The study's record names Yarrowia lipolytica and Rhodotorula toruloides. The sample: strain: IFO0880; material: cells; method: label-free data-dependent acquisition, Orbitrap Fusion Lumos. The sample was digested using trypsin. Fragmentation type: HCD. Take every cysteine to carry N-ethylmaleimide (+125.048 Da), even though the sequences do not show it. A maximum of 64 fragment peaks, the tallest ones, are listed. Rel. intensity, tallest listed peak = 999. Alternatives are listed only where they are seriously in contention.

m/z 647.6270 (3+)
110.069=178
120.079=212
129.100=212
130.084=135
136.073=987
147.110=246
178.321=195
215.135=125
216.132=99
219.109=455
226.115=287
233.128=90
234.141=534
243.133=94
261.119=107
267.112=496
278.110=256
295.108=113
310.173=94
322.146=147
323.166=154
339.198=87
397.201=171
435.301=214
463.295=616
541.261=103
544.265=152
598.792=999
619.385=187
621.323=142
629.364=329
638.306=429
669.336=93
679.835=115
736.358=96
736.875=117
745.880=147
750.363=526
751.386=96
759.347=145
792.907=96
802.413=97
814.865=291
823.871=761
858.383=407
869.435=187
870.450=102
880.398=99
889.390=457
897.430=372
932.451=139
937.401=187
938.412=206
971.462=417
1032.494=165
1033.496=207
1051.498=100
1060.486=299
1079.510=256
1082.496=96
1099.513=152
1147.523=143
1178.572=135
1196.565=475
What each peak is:
y1	147.11
y2	310.17
y5	638.31
y6	751.39
y9	1079.51
y10	1178.57
y13^2	759.35
y14^2	823.87
b2	295.11
y1-H2O	129.10
y1-NH3	130.08
y14-H2O^2	814.87
a2	267.11
H immonium	110.07
F immonium	120.08
Y immonium	136.07
Match: FM(+15.99)ESDHVEQAIQEAYK
Estimated confidence: 80%
Observed mass: 1939.859 Da